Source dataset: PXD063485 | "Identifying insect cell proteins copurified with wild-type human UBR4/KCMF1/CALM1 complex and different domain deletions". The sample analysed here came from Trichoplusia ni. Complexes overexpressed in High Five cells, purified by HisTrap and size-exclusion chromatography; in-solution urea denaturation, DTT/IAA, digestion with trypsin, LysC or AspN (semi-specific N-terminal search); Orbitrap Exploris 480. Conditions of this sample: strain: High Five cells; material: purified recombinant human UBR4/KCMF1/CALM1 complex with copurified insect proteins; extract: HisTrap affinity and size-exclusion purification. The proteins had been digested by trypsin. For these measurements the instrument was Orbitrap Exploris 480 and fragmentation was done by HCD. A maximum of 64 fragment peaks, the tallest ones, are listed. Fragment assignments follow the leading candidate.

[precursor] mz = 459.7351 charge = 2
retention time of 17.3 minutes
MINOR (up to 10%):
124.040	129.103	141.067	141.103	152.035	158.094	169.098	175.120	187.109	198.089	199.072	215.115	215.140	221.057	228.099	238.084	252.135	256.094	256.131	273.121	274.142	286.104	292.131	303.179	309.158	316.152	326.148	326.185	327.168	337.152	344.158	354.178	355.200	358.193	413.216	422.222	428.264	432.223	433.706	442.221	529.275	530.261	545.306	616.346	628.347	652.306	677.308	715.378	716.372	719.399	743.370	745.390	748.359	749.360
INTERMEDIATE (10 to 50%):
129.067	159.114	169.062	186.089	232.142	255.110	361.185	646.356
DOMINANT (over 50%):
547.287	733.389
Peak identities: a2 at 158.094 | SV-CO internal at 159.114 | b2-NH3 at 169.062 | SV-H2O internal at 169.098 | y1 at 175.120 | b2 at 186.089 | SV internal at 187.109 | y2-NH3 at 215.115 | y2 at 232.142 | b3-H2O at 255.110 | b3-NH3 at 256.094 | SVS-H2O internal at 256.131 | b3 at 273.121 | SVS internal at 274.142 | SVE internal at 316.152 | y3-NH3 at 344.158 | b4-H2O at 354.178 | y7-H2O++ at 358.193 | y3 at 361.185 | y8-H2O++ at 422.222 | y5-H2O at 529.275 | y5-NH3 at 530.261 | y5 at 547.287 | y6-H2O at 628.347 | y6 at 646.356 | y7-H2O at 715.378 | y7 at 733.389
Best hit: GQSVSVEGR (confidence 99%)
Elemental formula: C36H63N13O15 | Error: -1.1 ppm | Intensity explained: 77% | Cleavages seen: 6 of 8 | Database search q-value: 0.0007 | Source protein: Sin3 histone deacetylase corepressor complex component SDS3 isoform X1 (LOC113508796, A0A7E5X3A2) | Position in protein: 298-306 | Protein's organism: Trichoplusia ni | Residues whose order the peaks leave open: G1-Q2, S5-V6